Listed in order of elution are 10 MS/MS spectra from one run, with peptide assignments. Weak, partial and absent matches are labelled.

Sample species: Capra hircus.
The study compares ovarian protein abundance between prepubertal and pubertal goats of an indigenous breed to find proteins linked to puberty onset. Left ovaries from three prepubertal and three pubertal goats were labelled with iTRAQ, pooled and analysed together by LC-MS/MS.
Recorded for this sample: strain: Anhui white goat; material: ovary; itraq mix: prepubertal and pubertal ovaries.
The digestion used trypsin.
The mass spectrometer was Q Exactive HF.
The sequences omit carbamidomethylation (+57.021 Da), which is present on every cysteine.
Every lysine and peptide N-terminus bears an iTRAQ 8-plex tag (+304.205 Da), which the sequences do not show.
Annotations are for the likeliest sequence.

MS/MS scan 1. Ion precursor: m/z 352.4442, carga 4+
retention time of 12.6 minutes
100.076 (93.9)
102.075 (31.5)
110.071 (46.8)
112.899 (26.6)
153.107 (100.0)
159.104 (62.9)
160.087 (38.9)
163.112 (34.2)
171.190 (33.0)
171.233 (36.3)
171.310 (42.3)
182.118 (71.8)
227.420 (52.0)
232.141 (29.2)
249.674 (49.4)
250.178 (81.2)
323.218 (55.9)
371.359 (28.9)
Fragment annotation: -
ID: no reliable match
Measured neutral mass: 1405.748 Da

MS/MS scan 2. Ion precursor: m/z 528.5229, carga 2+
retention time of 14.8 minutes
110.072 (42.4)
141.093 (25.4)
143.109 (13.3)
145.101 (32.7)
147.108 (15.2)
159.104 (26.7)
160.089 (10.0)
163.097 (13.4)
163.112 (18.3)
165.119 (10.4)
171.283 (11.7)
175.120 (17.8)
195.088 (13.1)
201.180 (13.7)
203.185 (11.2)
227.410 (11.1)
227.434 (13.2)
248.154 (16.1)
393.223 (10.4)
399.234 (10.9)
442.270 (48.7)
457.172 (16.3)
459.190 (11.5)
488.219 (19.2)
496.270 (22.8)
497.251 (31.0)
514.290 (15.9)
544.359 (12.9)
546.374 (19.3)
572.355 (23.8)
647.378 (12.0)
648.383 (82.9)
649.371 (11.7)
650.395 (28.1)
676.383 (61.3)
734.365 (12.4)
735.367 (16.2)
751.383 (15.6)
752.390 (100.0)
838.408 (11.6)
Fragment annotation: -
ID: unknown
Measured neutral mass: 1055.031 Da

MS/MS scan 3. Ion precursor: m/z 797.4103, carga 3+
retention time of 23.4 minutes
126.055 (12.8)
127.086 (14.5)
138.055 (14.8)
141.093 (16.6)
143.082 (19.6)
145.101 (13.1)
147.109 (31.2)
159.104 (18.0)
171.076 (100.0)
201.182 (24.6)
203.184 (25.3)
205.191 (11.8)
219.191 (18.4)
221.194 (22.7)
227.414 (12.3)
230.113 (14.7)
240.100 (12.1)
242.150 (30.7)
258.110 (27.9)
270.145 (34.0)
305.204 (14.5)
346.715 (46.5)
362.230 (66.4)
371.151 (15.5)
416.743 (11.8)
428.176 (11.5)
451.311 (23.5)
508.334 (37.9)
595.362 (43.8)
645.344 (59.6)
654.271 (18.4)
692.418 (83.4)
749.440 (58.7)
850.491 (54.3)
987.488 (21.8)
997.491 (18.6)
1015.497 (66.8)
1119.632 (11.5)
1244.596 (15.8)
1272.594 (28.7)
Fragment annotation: -
ID: none found
Measured neutral mass: 2389.209 Da

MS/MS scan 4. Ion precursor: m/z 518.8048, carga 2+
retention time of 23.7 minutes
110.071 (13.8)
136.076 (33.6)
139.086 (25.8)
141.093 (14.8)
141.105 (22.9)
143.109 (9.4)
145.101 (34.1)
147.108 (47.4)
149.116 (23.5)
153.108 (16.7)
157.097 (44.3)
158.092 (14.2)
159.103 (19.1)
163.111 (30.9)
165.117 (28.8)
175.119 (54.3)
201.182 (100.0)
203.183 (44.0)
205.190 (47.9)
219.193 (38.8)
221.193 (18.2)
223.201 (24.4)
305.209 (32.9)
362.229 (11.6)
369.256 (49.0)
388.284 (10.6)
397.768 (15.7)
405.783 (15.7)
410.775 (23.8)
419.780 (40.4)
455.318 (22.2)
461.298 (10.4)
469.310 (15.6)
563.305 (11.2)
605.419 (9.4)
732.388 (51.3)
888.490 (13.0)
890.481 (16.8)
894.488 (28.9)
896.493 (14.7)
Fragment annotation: -
ID: no peptide assigned
Measured neutral mass: 1035.595 Da

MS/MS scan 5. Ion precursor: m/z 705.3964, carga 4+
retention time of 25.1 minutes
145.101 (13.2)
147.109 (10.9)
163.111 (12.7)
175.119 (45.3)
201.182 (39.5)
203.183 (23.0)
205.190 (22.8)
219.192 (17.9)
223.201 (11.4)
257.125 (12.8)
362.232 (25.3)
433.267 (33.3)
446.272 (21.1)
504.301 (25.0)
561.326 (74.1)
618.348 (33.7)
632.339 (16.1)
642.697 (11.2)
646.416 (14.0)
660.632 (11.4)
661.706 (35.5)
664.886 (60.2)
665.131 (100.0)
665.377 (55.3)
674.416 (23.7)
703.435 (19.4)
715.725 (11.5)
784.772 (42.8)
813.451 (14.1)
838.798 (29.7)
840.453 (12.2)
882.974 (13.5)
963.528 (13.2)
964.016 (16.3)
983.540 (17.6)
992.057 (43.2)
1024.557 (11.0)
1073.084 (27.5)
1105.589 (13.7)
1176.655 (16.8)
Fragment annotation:
175.119,y1 +R
1073.084,y18 2+
715.725,y18 3+
362.232,b1 +G
433.267,b2 +A
561.326,b3 +Q
674.416,b4 +L
646.416,a4
ID: GAQLGLVAFRRHYM[+15.9949]ITLEVPAR
Reliability: 0.40
Next best: other 0.60
Measured neutral mass: 2817.556 Da

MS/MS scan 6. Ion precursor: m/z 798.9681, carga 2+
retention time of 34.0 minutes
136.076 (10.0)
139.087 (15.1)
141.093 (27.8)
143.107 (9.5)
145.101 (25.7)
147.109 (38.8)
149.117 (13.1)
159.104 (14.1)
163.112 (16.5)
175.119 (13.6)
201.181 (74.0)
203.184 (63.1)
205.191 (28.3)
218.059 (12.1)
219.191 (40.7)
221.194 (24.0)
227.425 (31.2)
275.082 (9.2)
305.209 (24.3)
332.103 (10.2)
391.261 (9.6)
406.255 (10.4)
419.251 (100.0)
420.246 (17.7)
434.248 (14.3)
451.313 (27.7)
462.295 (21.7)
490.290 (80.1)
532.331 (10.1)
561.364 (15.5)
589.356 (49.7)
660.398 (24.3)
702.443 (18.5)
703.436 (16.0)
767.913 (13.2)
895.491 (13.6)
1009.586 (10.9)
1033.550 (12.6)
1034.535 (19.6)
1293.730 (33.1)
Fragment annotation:
451.313,y1 +K
895.491,y5
419.251,b1 +N
490.290,b2 +A
589.356,b3 +V
702.443,b4 +I
1033.550,b7 +GCN
391.261,a1
462.295,a2
561.364,a3
332.103,GCN internal
305.209,cleaved tag
ID: NAVIGCNLK
Reliability: 0.75
Next best: other 0.25
Measured neutral mass: 1595.922 Da

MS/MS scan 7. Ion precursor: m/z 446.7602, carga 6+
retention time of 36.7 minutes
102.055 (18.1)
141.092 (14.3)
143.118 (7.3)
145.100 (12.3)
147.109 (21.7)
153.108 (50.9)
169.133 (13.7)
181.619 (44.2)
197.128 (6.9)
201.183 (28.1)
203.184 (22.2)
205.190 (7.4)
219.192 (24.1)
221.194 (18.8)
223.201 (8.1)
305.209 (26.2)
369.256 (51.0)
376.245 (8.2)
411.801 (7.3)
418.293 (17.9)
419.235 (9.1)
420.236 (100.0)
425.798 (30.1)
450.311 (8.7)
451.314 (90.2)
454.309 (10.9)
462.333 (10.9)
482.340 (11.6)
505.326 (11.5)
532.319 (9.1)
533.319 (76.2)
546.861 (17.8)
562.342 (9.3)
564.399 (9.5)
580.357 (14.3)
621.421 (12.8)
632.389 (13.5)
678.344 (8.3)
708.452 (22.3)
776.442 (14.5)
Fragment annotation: -
ID: none found
Measured neutral mass: 2674.518 Da

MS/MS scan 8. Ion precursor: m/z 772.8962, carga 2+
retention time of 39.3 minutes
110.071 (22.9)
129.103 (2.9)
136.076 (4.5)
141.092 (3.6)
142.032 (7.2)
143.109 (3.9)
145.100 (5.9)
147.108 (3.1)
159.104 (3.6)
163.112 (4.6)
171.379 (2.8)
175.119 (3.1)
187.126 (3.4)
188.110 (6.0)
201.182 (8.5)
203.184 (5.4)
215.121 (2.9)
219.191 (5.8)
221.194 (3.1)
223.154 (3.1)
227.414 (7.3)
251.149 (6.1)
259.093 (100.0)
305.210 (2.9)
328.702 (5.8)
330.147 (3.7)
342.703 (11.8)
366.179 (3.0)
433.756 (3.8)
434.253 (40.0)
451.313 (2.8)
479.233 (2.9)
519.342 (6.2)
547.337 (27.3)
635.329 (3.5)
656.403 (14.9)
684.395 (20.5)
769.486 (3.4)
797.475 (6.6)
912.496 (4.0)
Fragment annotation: -
ID: unidentified
Measured neutral mass: 1543.778 Da

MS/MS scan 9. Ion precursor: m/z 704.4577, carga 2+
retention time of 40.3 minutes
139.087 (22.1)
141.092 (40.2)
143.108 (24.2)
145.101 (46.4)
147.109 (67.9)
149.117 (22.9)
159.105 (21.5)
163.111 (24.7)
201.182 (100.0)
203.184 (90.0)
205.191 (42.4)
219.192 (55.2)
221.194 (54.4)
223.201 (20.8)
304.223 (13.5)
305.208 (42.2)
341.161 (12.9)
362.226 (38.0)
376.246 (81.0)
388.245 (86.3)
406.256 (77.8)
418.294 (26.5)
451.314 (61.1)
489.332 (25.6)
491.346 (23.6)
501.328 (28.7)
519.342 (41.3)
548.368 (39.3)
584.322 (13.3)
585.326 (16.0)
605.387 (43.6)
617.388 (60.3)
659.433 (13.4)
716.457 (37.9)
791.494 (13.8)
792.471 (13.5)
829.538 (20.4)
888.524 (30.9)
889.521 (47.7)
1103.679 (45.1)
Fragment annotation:
451.314,y1 +K
376.246,b1 +A
489.332,b2 +L
617.388,b3 +Q
716.457,b4 +V
829.538,b5 +L
305.208,cleaved tag
ID: ALQVLQK
Reliability: 0.80
Next best: other 0.20
Measured neutral mass: 1406.901 Da

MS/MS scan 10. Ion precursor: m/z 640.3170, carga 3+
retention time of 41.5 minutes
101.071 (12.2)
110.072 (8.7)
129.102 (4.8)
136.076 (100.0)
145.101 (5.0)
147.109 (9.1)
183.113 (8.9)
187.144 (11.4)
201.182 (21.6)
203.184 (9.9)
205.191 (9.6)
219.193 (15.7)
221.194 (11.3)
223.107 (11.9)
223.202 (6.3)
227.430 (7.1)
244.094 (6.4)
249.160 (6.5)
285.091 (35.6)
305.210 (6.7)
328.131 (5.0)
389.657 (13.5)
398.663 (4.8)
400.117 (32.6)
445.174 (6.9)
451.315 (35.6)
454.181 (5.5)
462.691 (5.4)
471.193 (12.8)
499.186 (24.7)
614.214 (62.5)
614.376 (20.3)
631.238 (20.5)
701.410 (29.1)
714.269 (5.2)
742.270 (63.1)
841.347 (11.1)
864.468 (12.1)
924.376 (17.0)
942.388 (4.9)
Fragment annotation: -
ID: none found
Measured neutral mass: 1917.929 Da